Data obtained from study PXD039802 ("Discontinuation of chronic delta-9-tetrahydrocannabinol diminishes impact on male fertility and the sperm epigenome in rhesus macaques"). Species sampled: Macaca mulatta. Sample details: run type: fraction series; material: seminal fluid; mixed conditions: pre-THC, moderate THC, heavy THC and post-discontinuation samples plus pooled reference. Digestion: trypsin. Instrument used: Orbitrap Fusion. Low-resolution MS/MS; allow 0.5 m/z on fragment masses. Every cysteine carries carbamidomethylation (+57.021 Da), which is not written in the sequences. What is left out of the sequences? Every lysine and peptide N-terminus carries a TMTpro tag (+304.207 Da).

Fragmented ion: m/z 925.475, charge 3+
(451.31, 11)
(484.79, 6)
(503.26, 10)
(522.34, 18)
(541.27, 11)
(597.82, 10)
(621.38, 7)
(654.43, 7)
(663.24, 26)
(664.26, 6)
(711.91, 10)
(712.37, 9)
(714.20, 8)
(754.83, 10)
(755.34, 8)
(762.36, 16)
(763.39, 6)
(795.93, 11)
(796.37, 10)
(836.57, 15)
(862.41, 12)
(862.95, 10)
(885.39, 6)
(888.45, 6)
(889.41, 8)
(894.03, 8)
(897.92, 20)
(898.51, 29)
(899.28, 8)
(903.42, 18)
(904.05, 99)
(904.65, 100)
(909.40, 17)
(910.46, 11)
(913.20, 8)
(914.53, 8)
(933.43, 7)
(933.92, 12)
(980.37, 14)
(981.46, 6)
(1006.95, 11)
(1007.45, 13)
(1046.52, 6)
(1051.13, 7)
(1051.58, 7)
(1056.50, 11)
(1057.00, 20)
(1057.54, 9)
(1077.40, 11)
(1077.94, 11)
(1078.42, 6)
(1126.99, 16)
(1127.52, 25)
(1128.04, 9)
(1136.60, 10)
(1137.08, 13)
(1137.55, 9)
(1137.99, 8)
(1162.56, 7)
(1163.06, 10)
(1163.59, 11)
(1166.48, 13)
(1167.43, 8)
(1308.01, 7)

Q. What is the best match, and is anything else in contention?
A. EVGSPHGIILDSVDAAFVCPGSSR
Certainty: high
Next best: none found

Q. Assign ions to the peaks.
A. b7^2 484.79, y5 503.26, b8^2 541.27, b9^2 597.82, b10^2 654.43, y6 663.24, y6 M+1 664.26, b11^2 711.91, b12^2 755.34, y7 762.36, y7 M+1 763.39, b13-H2O^2 795.93, b14^2 862.41, b15^2 897.92, y17^2 904.05, y8 909.40, y8 M+1 910.46, b16^2 933.92, y9 980.37, y9 M+1 981.46, b17^2 1007.45, y10 1051.58, b18^2 1057.00, b19-H2O^2 1127.52, b19^2 1137.08, y11 1166.48, y11 M+1 1167.43

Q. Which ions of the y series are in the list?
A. y5, y6, y7, y8, y9, y10, y11 and y17.

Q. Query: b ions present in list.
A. b7, b8, b9, b10, b11, b12, b14, b15, b16, b17, b18 and b19.

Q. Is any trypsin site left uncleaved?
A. None were missed.